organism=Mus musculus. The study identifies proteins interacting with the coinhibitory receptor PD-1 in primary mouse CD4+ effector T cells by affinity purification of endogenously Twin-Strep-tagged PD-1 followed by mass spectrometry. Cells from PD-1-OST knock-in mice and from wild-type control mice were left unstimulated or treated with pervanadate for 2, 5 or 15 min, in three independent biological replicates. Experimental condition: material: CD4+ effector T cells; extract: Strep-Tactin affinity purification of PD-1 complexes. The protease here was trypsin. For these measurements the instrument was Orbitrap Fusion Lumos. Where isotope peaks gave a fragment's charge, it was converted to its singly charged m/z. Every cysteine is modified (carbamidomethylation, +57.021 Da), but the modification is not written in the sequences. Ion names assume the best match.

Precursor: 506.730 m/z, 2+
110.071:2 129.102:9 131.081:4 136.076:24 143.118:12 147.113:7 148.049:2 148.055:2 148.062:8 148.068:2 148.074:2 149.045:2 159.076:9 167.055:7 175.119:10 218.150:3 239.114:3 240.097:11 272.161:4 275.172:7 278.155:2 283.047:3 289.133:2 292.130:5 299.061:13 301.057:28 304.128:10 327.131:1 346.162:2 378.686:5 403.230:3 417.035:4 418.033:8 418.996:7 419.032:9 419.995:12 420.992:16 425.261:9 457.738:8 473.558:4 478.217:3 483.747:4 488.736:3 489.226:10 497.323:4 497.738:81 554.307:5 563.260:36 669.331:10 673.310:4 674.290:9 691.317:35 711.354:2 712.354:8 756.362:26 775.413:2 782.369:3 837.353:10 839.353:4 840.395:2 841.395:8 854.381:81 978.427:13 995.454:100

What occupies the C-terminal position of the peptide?
Lysine, K.

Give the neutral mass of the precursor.
1011.445 Da, found by subtracting 1.00728 from the m/z and multiplying the difference by 2.

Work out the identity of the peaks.
129.102: y1-H2O, 131.081: a2, 136.076: imm. Y, 147.113: y1, 159.076: b2, 218.150: y2, 275.172: y3, 304.128: b3-H2O, 346.162: y6²⁺, 403.230: y4, 478.217: y8²⁺, 563.260: y5, 674.290: y6-NH3, 691.317: y6, 837.353: y7-NH3, 854.381: y7

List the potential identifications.
GTYQCQGAK (very strong, 99%)

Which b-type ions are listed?
b2.